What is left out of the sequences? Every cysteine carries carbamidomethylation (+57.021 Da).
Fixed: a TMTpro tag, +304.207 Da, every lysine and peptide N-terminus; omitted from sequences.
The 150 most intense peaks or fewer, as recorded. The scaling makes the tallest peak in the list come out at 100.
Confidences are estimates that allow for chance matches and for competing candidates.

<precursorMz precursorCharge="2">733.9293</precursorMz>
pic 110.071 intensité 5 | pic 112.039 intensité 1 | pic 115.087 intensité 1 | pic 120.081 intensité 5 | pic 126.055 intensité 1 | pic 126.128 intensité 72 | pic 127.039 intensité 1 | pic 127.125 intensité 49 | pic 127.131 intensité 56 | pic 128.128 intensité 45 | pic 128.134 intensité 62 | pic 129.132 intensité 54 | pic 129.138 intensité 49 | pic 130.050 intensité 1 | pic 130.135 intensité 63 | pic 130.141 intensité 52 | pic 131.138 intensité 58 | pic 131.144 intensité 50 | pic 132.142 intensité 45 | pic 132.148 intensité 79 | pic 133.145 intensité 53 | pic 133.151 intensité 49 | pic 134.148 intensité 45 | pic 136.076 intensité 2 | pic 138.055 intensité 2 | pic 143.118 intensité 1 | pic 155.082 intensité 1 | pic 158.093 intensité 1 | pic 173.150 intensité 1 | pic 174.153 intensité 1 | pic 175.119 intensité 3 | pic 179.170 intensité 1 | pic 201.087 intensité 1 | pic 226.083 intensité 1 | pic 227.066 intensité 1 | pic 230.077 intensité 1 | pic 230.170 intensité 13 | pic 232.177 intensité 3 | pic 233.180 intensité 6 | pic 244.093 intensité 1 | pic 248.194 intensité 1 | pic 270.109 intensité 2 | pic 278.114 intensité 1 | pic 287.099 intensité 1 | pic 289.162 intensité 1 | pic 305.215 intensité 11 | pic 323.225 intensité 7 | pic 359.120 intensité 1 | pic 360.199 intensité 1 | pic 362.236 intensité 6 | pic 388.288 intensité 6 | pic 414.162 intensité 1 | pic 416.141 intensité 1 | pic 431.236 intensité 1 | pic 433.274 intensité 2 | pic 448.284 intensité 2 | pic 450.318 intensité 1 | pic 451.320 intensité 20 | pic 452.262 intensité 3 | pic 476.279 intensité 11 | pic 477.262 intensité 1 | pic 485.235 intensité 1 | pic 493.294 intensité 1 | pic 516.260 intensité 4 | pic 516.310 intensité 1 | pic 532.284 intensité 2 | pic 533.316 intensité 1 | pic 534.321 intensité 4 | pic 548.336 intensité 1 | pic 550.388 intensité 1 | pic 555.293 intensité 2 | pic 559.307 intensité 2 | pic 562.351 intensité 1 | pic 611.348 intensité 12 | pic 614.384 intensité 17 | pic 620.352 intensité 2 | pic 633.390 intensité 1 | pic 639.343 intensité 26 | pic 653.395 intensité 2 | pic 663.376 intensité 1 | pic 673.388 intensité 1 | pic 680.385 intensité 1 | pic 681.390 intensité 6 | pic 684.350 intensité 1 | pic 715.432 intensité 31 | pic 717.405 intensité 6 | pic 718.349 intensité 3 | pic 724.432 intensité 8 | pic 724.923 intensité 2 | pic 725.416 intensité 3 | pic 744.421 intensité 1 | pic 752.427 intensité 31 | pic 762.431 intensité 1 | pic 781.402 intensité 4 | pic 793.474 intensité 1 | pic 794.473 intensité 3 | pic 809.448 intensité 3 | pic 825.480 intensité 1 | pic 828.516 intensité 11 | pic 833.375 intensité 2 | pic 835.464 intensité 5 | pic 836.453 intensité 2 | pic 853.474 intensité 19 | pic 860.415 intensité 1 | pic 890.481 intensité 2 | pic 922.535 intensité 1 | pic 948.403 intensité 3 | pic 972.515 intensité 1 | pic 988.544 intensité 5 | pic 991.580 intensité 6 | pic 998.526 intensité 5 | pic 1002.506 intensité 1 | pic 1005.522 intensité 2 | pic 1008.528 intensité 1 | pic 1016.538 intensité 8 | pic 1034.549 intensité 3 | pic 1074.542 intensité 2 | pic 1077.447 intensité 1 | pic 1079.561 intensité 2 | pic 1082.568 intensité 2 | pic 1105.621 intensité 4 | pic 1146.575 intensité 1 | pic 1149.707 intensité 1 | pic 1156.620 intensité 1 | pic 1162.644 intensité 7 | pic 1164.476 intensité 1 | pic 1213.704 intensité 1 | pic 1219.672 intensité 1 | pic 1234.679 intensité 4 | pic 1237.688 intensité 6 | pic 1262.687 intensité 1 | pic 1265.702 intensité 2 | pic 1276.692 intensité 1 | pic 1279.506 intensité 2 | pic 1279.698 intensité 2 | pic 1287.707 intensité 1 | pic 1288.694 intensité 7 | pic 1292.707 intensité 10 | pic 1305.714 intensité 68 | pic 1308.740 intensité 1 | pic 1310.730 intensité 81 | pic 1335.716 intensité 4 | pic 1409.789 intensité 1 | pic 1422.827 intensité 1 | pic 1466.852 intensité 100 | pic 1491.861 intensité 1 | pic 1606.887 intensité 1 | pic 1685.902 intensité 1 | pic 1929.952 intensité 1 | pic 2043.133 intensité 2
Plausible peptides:
1) GNYITYK	almost certain
Chemical formula: C56[13C]14H109N11[15N]4O18; Intensity explained: 76%; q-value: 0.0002; From protein: Voltage-dependent L-type calcium channel subunit alpha-1C (Cacna1c, P22002); Position in protein: 1100-1106; Measured neutral mass: 1465.844 Da; Order not shown by the fragments: none
Peak assignments:
m/z 126.13: reporter
m/z 127.13: reporter
m/z 127.13: reporter
m/z 128.13: reporter
m/z 128.13: reporter
m/z 129.13: reporter
m/z 129.14: reporter
m/z 130.14: reporter
m/z 130.14: reporter
m/z 131.14: reporter
m/z 131.14: reporter
m/z 132.14: reporter
m/z 132.15: reporter
m/z 133.15: reporter
m/z 133.15: reporter
m/z 134.15: reporter
m/z 136.08: imm(Y)
m/z 305.22: intact tag
m/z 362.24: b(1)
m/z 448.28: a(2)
m/z 451.32: y(1)
m/z 476.28: b(2)
m/z 611.35: a(3)
m/z 614.38: y(2)
m/z 639.34: b(3)
m/z 715.43: y(3)
m/z 724.43: a(4)
m/z 724.92: precursor-H2O^2
m/z 725.42: precursor-NH3^2
m/z 752.43: b(4)
m/z 825.48: a(5)
m/z 828.52: y(4)
m/z 835.46: b(5)-H2O
m/z 836.45: b(5)-NH3
m/z 853.47: b(5)
m/z 988.54: a(6)
m/z 991.58: y(5)
m/z 998.53: b(6)-H2O
m/z 1016.54: b(6)
m/z 1105.62: y(6)
m/z 1466.85: precursor
Apparently also in the isolation window: QTFLQDSEDDGETAAGGR, charge 3, m/z 734.35; its peaks: y(1) 175.12, y(3) 289.16, y(4) 360.20, y(5) 431.24, y(6) 532.28, b(2) 534.32, b(3) 681.39, y(8) 718.35, b(4) 794.47, y(9) 833.38, b(5) 922.54, y(10) 948.40, y(11) 1077.45, y(12) 1164.48, y(13) 1279.51

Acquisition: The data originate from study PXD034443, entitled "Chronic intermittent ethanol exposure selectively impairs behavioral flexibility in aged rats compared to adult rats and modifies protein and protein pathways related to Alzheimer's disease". Species: Rattus norvegicus. The sample: material: hippocampus; time: young adult (8 weeks old at start); tmt mix: ethanol gavage and water gavage rats; fraction: 11. Enzymatic digestion was performed using trypsin. Acquisition instrument: Q Exactive HF.